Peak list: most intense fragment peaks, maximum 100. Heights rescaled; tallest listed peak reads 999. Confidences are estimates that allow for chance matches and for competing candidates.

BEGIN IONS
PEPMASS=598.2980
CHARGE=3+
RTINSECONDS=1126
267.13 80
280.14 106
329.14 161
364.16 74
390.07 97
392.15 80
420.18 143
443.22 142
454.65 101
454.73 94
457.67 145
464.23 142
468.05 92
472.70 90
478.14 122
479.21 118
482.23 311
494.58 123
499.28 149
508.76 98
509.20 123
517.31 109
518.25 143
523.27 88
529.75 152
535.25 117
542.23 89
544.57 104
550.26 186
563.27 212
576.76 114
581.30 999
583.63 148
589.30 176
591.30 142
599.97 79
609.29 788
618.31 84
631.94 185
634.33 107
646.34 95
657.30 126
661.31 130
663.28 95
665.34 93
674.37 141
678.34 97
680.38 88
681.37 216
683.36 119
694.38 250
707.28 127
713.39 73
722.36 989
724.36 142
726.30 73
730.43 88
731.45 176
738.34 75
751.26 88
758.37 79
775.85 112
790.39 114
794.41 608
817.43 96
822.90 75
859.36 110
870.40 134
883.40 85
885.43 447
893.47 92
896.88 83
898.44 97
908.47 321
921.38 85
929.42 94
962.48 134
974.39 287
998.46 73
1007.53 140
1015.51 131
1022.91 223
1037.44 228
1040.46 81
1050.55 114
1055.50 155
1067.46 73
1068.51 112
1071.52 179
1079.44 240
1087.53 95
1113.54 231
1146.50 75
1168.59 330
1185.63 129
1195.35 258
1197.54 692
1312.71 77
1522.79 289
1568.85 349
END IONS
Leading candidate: HC[Carbamidomethyl]TPIIYNNVVTSM[Oxidation]K
Reliability: probable, 90%
Intensity explained: 33%
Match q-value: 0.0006
Stretches of unproven order: H1-I5, T12-K15
Ions assigned: 364.16 y(3)-NH3 | 443.22 b(7)^2+ | 454.73 y(8)^2+ | 464.23 y(4)-H2O | 482.23 y(4) | 581.30 y(5) | 609.29 b(5) | 680.38 y(6) | 694.38 a(6) | 722.36 b(6) | 794.41 y(7) | 885.43 b(7) | 908.47 y(8) | 1071.52 y(9) | 1113.54 b(9)

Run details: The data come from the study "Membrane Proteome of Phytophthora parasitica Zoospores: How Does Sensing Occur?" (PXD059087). The specimen is from Phytophthora nicotianae. Sample conditions: material: zoospore flagella membrane fraction; time: zoospore stage; medium: V8 liquid medium, then 2% water agar for 7 days, zoospores released in water; extract: membrane-enriched (Mem-PER), SDS-PAGE gel band in-gel tryptic digest. Proteins were proteolysed with trypsin. Instrument used: timsTOF Pro.